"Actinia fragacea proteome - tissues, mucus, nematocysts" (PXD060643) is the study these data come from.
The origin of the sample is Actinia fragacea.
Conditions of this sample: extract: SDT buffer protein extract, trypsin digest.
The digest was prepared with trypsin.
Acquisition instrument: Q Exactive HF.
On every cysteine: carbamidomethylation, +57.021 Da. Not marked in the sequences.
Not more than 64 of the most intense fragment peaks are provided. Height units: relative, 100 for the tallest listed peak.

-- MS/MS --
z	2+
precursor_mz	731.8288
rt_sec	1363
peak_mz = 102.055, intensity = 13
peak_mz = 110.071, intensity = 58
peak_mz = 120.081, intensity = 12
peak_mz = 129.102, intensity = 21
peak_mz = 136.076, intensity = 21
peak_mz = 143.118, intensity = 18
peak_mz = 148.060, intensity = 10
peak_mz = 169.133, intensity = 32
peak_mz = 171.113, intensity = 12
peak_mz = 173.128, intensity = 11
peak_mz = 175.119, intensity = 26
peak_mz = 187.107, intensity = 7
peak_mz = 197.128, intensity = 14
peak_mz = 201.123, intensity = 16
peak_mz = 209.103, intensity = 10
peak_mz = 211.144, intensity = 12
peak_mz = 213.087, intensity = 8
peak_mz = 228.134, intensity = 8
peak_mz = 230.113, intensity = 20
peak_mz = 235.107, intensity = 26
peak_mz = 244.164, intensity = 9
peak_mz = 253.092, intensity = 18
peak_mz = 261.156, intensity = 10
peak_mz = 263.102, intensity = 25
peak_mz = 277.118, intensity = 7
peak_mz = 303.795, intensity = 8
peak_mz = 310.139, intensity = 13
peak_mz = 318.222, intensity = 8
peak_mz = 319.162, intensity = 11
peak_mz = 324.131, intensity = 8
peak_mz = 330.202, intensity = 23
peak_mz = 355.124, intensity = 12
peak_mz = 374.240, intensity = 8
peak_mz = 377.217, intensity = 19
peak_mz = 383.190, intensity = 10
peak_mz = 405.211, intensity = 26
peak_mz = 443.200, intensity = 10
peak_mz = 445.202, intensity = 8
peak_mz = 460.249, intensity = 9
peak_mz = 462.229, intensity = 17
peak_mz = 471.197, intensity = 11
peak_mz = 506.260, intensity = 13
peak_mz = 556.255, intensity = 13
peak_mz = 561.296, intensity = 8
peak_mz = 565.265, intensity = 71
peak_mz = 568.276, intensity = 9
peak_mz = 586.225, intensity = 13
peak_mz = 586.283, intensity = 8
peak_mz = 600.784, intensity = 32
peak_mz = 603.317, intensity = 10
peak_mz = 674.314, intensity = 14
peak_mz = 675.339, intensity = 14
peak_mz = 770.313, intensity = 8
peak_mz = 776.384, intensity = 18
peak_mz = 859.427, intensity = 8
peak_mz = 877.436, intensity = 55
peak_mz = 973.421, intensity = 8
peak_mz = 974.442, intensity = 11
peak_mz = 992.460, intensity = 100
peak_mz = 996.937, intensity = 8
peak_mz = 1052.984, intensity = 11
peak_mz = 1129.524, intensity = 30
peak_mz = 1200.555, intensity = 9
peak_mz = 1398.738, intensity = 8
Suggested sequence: DFAHDTTNVGTER
Confidence: 99%
Modified residues: none
Precursor mass error: -3.7 ppm
Explained intensity: 61%
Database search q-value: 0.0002
Stretches of unproven order: T11-E12
Peak identities: {"992.460": "y9", "565.265": "y10²⁺", "110.071": "immonium H", "877.436": "y8", "600.784": "y11²⁺", "1129.524": "y10", "175.119": "y1", "405.211": "y3", "235.107": "a2", "263.102": "b2", "776.384": "y7", "253.092": "internal HD", "462.229": "y4", "674.314": "y12²⁺", "675.339": "y6", "102.055": "immonium E", "556.255": "y10-H2O²⁺", "586.225": "b5", "120.081": "immonium F", "974.442": "y9-H2O", "471.197": "b4", "443.200": "a4", "209.103": "internal AH", "1200.555": "y11", "324.131": "internal AHD", "445.202": "y4-NH3", "770.313": "b7-H2O", "859.427": "y8-H2O", "561.296": "y5"}